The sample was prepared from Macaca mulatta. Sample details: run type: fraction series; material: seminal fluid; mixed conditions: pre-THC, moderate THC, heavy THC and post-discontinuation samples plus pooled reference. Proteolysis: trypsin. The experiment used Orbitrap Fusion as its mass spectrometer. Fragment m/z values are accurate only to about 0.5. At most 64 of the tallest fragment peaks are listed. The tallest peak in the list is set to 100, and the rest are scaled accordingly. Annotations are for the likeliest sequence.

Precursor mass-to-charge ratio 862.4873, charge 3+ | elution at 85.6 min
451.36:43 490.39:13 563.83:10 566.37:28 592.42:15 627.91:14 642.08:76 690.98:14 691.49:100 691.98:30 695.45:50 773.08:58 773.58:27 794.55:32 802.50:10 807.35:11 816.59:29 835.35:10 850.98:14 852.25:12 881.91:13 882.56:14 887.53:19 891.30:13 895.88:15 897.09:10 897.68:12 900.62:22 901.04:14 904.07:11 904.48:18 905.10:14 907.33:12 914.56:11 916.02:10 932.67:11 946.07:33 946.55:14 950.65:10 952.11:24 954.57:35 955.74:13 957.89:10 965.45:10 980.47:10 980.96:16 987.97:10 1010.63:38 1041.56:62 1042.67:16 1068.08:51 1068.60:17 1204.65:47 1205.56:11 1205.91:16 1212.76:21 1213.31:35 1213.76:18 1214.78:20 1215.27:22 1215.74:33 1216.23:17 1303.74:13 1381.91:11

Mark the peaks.
b7 2+: 691.49
b6 2+: 642.08
y6: 1041.56
b8 2+: 773.08
b13 2+: 1068.08
y3: 695.45
y7: 1204.65
y1: 451.36
b12 2+: 1010.63
y5: 954.57
b11 2+: 946.07
y4: 794.55
b9 2+: 816.59
y2: 566.37
b10-H2O 2+: 887.53
y6 isotope: 1042.67
b5 2+: 592.42
y8: 1303.74
b3 2+: 490.39
y5 isotope: 955.74
y7 isotope: 1205.56
b7: 1381.91
b4 2+: 563.83

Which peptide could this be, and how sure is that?
  [+304.2071]-K[+304.2071]IEFGVVYSC[+57.0215]VEDK[+304.2071] [0.99]

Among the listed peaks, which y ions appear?
y1, y2, y3, y4, y5, y6, y7 and y8.